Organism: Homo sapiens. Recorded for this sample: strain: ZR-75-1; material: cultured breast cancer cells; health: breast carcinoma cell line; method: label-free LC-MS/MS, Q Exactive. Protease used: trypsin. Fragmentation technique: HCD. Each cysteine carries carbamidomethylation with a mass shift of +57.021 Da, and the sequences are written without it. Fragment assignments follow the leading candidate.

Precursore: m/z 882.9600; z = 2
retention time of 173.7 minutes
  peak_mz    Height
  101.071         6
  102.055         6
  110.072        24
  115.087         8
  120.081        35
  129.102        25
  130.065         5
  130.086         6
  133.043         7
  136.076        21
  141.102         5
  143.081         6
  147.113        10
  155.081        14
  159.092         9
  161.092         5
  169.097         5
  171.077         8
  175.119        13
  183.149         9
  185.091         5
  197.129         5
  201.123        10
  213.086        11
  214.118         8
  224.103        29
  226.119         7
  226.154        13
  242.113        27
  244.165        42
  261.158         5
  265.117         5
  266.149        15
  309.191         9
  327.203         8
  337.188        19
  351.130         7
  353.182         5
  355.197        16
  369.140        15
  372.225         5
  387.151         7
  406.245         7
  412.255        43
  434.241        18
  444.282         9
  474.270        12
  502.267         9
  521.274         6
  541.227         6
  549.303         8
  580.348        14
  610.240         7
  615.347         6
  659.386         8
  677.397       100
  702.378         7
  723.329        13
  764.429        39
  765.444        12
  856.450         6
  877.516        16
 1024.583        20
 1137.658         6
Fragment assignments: imm. Q 101.071; imm. F 120.081; y1-H2O 129.102; y1-NH3 130.086; int PA-CO 141.102; y1 147.113; int PG 155.081; int PA 169.097; a2 171.077; int SP 185.091; int SL 201.123; int PGS-H2O 224.103; y2-H2O 226.154; int PGS 242.113; y2 244.165; int LF 261.158; int PPA 266.149; int PAPA 337.188; int SPPA 353.182; int PGSL 355.197; b4-H2O 369.140; b4 387.151; y4 412.255; int PPAPA 434.241; int PGSLF 502.267; b6 541.227; y6 580.348; int PGSLFL 615.347; y7 677.397; b8-H2O 723.329; y8 764.429; y9 877.516; y10 1024.583; y11 1137.658
ID: [Gln->pyro-Glu]-QSSTPGSLFLSPPAPAPK [99%]
PTMs: cyclisation to pyroglutamate on the N-terminus
Molecular formula: C81H125N19O25
Calculated mass: 1763.9094 Da
Precursor error: -2.2 ppm
Matched intensity: 70%
Cleavages seen: 11 of 17
Protein's organism: Homo sapiens
Residues whose order the peaks leave open: Q1-T4, P5-G6, P13-A14, P15-A16